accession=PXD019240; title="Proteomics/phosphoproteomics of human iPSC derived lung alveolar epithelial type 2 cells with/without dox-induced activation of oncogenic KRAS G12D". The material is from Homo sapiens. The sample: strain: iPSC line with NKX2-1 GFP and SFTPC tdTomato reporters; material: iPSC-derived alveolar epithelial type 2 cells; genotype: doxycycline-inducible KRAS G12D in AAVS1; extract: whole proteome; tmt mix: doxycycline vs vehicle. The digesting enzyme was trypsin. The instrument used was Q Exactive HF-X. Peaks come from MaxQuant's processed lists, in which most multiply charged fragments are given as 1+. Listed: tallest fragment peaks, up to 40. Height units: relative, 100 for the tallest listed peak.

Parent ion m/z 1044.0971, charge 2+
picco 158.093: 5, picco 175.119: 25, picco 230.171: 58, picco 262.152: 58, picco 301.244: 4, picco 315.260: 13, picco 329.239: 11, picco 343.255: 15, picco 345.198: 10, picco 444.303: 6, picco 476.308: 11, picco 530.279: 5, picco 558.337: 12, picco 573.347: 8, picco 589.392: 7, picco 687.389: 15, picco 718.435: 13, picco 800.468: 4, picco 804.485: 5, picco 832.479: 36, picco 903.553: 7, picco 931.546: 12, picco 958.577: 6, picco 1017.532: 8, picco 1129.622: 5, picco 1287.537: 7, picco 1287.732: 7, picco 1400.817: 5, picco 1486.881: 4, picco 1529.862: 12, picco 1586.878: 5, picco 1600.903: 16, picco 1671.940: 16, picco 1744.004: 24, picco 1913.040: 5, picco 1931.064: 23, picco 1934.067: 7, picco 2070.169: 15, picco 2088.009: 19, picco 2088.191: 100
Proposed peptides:
* [+229.1629]-DANAK[+229.1629]LSELEAALQR 99%
PTMs: a TMT 6/10/11-plex tag on the N-terminus and a TMT 6/10/11-plex tag on K5
Calculated mass: 2086.1788 Da
Precursor error: +0.4 ppm
Matched intensity: 33%
Species: Homo sapiens
Observed mass: 2086.180 Da
Residues the ladder does not order: A2-N3, L6-E8, L13-Q14
Fragment ions: 158.09 (y1-NH3), 175.12 (y1), 230.17 (tag ion), 345.20 (b1), 530.28 (b3), 558.34 (y5), 687.39 (y6), 800.47 (y7), 958.58 (b5), 1129.62 (y10), 1287.73 (b8), 1400.82 (b9), 1486.88 (y11), 1529.86 (b10), 1600.90 (b11), 1671.94 (b12)